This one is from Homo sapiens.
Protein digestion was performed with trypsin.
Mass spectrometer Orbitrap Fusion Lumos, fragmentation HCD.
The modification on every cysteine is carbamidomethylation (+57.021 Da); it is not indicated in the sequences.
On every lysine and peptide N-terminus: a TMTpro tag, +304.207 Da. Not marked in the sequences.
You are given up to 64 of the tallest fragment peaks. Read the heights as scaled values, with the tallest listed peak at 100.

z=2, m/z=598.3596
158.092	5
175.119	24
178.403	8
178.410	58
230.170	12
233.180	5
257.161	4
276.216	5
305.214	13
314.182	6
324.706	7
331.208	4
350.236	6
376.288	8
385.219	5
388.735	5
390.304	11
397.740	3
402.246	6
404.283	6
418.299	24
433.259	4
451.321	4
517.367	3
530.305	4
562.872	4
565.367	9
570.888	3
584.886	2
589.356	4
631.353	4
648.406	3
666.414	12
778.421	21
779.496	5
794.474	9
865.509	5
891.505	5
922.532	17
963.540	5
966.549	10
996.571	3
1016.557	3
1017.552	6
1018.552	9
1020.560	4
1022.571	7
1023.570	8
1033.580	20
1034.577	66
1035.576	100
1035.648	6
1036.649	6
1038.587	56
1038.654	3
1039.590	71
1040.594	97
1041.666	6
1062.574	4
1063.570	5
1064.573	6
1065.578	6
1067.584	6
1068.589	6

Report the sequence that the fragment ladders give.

Precursor m/z 598.3596 at 2+ works out to 1194.705 Da neutral mass.

y series, reading in from the C-terminus, initial value water plus a proton (19.018):
y1 175.119: +156.101 = R
y? 331.208: +156.089 = a gap that may be R, or G + V (this step gives no order)
y? 402.246: +71.038 = A
y? 530.305: +128.059 = Q
y? 631.353: +101.048 = T
y? 778.421: +147.068 = F
MH+ minus the last y ion: 417.29 = L/I with the terminal +304.21

b ions in order from the N-terminus, measured from a proton (1.007):
b1 418.299: +417.292 = L/I with the terminal +304.21
b2 565.367: +147.068 = F
b3 666.414: +101.047 = T
b4 794.474: +128.060 = Q
b5 865.509: +71.035 = A
b6 922.532: +57.023 = G
From the last b ion up to MH+ less water: 255.17 = a gap that may be R + V (this step gives no order)

Between the cleavages of b 922.532 and y 175.119, by the precursor mass: 99.07 = V

Answer: the peptide is IFTQAGVR, with calculated mass 1194.705 Da. Caveat: nothing in these steps tells L from I.

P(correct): 99%
Interpreted peaks: 175.119: y(1), 418.299: b(1), 778.421: y(7), 922.532: b(6), 305.214: whole tag, 666.414: b(3), 390.304: a(1), 565.367: b(2), 794.474: b(4), 402.246: y(4), 314.182: y(3)-NH3, 865.509: b(5), 158.092: y(1)-NH3, 385.219: y(4)-NH3, 631.353: y(6), 589.356: parent-H2O^2, 257.161: y(2)-NH3, 331.208: y(3), 530.305: y(5), 648.406: b(3)-H2O